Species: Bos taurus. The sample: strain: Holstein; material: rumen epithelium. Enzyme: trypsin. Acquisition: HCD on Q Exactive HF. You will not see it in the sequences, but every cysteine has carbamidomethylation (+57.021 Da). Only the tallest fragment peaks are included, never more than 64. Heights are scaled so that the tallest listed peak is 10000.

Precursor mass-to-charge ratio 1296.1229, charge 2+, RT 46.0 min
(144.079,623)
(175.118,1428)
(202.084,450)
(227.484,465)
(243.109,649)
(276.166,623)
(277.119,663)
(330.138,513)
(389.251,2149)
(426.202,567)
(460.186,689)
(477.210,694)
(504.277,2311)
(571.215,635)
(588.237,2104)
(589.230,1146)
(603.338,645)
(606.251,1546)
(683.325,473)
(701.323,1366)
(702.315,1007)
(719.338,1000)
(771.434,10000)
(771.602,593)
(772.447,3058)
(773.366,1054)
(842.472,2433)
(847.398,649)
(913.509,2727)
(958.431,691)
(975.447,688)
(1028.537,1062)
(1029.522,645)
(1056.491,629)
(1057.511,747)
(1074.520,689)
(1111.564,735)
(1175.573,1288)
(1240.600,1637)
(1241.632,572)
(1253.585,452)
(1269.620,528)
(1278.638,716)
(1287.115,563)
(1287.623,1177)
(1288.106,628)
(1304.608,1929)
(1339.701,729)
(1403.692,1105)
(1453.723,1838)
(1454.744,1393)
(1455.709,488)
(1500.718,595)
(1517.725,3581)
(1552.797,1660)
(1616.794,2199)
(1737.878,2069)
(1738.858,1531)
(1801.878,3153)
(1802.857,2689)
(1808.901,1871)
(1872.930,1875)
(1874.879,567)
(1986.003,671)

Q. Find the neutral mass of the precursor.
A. The neutral mass is 2590.231 Da, from (m/z − 1.00728) × 2.

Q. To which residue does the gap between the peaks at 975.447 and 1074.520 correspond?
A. The gap is 99.073, which matches valine (V), residue mass 99.068.

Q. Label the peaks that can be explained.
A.
y1	175.118
y2	276.166
y3	389.251
y4	504.277
y5	603.338
y7	771.434
y8	842.472
y9	913.509
y10	1028.537
y11	1175.573
y12	1304.608
y13	1403.692
y14	1517.725
y15	1616.794
y17	1801.878
y18	1872.930
y19	1986.003
y20^2	1057.511
b2	277.119
b5	606.251
b6	719.338
b8	847.398
b9	975.447
b10	1074.520
b12	1287.623
y14-CH4SO	1453.723
y14-NH3	1500.718
y15-CH4SO	1552.797
y17-CH4SO	1737.878
y18-CH4SO	1808.901
b4-H2O	460.186
b5-H2O	588.237
b5-NH3	589.230
b6-H2O	701.323
b6-NH3	702.315
b9-NH3	958.431
b12-H2O	1269.620
prec-H2O^2	1287.115
internal SN	202.084
internal NQ	243.109
internal SNQ	330.138
internal FSNQ	477.210

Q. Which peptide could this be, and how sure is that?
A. EFSNQLAGQVNVEM[Oxidation]DAAPAVDLTR
Certainty: 99%